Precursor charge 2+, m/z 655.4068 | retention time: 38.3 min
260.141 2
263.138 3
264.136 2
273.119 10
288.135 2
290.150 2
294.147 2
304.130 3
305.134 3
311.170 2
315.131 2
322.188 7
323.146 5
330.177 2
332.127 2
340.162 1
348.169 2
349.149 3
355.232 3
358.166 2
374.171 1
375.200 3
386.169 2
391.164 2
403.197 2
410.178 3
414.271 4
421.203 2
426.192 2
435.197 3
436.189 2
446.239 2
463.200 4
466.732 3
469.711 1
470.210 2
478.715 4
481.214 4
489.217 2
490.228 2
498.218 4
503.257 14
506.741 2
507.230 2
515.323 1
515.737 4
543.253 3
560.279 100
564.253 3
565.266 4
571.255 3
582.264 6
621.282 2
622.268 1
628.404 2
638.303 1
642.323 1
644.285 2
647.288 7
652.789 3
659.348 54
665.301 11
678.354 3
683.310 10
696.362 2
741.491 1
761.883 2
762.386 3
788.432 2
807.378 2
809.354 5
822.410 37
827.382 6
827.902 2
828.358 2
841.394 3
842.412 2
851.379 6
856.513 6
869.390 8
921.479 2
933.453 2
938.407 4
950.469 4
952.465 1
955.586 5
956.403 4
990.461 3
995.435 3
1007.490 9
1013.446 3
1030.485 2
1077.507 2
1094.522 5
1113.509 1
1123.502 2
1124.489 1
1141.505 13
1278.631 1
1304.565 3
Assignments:
| m/z | ion |
|---|---|
| 414.271 | y4 |
| 515.323 | y5 |
| 628.404 | y6 |
| 741.491 | y7 |
| 856.513 | y8 |
| 955.586 | y9 |
| 355.232 | b4 |
Candidate: AGLLVDLLTPVAK [0.90]
Formula: C61H108N14O17 | Intensity explained: 4% | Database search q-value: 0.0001 | Observed mass: 1308.799 Da | Residues the ladder does not order: A1-L4, P10-K13
Likely also present: NAHSATTWSGQYVGGAEAR (3+, m/z 654.97): b3 323.146, y3 375.200, b4 410.178, y4 446.239, b5 481.214, y5 503.257, y6 560.279, b6 582.264, y7 659.348, b7 683.310, y8 822.410, b8 869.390, y9 950.469, y10 1007.490, b10 1013.446, y11 1094.522, b11 1141.505, b12 1304.565

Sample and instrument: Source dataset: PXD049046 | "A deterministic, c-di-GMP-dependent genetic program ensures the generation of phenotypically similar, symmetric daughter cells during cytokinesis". The specimen is from Myxococcus xanthus. Cells with biotin 100 µM and cephalexin 35 µg/ml for 4 h; RIPA lysis, streptavidin bead enrichment, on-bead trypsin digest, C18 desalting; nanoLC C18 40 min gradient, Orbitrap Exploris 480, data-dependent acquisition. Conditions of this sample: material: cells; treatment: biotin 100 µM and cephalexin 35 µg/ml; time: 4 h; medium: 1% CTT liquid medium; extract: streptavidin enrichment of biotinylated proteins, on-bead tryptic digest. Digestion: trypsin. MS2 spectra: HCD, acquired on Orbitrap Exploris 480.